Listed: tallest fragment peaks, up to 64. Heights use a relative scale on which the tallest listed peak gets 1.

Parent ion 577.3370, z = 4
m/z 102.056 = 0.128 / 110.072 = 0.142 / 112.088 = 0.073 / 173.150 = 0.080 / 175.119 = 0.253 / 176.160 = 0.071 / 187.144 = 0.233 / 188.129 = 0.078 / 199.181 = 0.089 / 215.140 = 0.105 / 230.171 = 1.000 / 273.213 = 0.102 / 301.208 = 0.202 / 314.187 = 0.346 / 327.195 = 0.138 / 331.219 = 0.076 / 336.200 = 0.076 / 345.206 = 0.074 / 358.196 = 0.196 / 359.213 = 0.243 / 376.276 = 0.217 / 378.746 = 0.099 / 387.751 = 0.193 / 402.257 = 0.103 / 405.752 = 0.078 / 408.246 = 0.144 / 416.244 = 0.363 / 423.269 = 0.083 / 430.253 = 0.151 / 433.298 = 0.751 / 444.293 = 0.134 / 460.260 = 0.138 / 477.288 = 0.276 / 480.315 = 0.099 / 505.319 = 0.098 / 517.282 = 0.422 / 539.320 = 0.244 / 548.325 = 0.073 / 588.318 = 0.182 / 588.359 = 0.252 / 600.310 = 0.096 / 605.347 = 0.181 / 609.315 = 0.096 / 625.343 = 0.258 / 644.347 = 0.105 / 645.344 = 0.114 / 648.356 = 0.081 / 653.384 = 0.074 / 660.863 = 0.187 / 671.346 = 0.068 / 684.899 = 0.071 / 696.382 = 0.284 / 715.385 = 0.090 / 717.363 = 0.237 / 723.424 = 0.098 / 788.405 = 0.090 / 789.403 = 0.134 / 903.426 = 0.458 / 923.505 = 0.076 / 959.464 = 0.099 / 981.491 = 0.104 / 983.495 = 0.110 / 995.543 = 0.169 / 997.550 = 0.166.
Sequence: ETK(tmt)TLLAAGDK(tmt)DGDGK(tmt), probability 0.99
PTMs: a TMT 6/10/11-plex tag on K3, a TMT 6/10/11-plex tag on K11 and a TMT 6/10/11-plex tag on K16
Theoretical neutral mass: 2305.3098 Da
Cleavages seen: 10 of 15
From protein: Parvalbumin alpha (Pvalb, P32848)
Protein's organism: Mus musculus
Order not fixed by the main ion series: E1-K3, G9-D10, K11-D12
Peak labels:
  376.276 y1
  433.298 y2
  548.325 y3
  605.347 y4
  539.320 y6^2+
  625.343 y8^2+
  660.863 y9^2+
  696.382 y10^2+
  588.359 b3
  345.206 b4^2+
  588.318 y4-17
  336.200 b4-18^2+
  102.056 a1
  645.344 GDK(tmt)D internal
  230.171 whole tag

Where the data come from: Source species: Mus musculus. Experimental condition: strain: C57BL/6 background; material: tibialis anterior muscle; health: mixed: healthy and Duchenne muscular dystrophy models; time: 80 weeks of age; multiplexed genotypes: wild type, mdx, mdx52 (3 mice each); fraction: IEF fraction 51. The proteins were cleaved with trypsin. Acquired on Q Exactive with HCD.